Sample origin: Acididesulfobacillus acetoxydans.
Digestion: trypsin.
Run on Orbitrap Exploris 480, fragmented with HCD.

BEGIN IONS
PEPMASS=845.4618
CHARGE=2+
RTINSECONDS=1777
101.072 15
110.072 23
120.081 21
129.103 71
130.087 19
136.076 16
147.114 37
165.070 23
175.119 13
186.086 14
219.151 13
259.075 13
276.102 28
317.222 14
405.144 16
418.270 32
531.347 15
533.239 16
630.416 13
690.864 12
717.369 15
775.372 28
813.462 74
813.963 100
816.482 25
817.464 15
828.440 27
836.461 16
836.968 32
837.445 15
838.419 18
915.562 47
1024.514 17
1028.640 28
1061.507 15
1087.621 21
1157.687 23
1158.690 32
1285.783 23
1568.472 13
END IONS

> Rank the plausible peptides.
M(+15.99)QEKEIVADVLTGLK (99%)

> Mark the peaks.
101.072 = imm(Q); 129.103 = y1-H2O; 130.087 = y1-NH3; 147.114 = y1; 259.075 = b2-NH3; 276.102 = b2; 317.222 = y3; 405.144 = b3; 418.270 = y4; 531.347 = y5; 533.239 = b4; 630.416 = y6; 775.372 = b6; 813.462 = precursor-CH4SO^2; 813.963 = precursor-CH4SO^2 isotope; 816.482 = y8; 836.461 = precursor-H2O^2; 915.562 = y9; 1028.640 = y10; 1157.687 = y11; 1158.690 = y11 isotope; 1285.783 = y12

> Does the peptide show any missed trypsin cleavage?
Uncut after K4; total 1.

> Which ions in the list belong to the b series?
b2, b3, b4 and b6.

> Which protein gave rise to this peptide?
Coat F domain (DEACI_2870, A0A8S0XYI2), residues 1 to 15.